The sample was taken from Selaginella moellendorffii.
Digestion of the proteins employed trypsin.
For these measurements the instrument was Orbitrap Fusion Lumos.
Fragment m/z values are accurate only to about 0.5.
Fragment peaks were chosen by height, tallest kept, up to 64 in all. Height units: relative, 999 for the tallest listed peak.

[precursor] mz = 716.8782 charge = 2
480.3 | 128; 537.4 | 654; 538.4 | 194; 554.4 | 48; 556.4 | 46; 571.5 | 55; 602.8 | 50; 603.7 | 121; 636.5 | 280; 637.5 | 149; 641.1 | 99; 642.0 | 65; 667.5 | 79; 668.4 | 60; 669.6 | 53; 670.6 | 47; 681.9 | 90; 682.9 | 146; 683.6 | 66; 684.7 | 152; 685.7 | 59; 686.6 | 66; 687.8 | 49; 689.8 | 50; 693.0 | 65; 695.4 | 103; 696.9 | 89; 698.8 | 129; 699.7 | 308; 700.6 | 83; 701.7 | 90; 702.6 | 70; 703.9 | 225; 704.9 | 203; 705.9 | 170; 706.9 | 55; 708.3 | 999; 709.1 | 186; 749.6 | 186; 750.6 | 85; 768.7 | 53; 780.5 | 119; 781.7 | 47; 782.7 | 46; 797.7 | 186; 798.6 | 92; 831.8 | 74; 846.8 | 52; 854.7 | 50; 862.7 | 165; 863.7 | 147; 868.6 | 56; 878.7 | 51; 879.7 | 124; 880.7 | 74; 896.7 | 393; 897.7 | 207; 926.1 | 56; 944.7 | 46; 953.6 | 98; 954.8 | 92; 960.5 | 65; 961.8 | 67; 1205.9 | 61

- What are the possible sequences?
  QVDEVLLVGGM[Oxidation]TR [firm, 99%]

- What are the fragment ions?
  480.3 [y4] | 537.4 [y5] | 538.4 [y5 M+1] | 554.4 [b5-NH3] | 571.5 [b5] | 603.7 [y11 2+] | 636.5 [y6] | 637.5 [y6 M+1] | 667.5 [b6-NH3] | 684.7 [b6] | 685.7 [b6 M+1] | 708.3 [precursor-H2O 2+] | 749.6 [y7] | 750.6 [y7 M+1] | 780.5 [b7-NH3] | 781.7 [b7-NH3 M+1] | 797.7 [b7] | 798.6 [b7 M+1] | 862.7 [y8] | 878.7 [b8-H2O] | 879.7 [b8-NH3] | 880.7 [b8-NH3 M+1] | 896.7 [b8] | 897.7 [b8 M+1] | 944.7 [y9-NH3] | 953.6 [b9] | 961.8 [y9] | 1205.9 [y11]

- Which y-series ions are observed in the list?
  y4, y5, y6, y7, y8, y9 and y11.

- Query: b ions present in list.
  b5, b6, b7, b8 and b9.